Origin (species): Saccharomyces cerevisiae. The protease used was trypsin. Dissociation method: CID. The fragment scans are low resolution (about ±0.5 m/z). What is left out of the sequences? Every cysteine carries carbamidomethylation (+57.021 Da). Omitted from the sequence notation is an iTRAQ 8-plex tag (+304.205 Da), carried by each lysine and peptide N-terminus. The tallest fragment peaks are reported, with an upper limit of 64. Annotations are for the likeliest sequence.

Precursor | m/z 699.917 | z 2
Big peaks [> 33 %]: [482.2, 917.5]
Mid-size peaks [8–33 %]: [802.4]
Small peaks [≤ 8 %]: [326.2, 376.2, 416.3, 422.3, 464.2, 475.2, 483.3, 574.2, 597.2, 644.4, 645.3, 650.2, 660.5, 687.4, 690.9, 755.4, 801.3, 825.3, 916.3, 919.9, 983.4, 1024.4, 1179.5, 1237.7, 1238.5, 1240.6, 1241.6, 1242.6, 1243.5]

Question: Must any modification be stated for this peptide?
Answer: No.

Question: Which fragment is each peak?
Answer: b1 = 376.2, y4 = 482.2, y4 13C = 483.3, b3 = 574.2, y5 = 597.2, b4 = 687.4, p-H2O²⁺ = 690.9, b5 = 802.4, b6 = 917.5

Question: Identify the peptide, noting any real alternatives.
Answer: AVVIDDPPLR (confidence 0.99)

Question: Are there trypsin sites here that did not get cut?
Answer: No missed sites.

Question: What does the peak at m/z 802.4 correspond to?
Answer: At m/z 802.4: b5, corresponding to the first 5 residues (AVVID), charge 1+.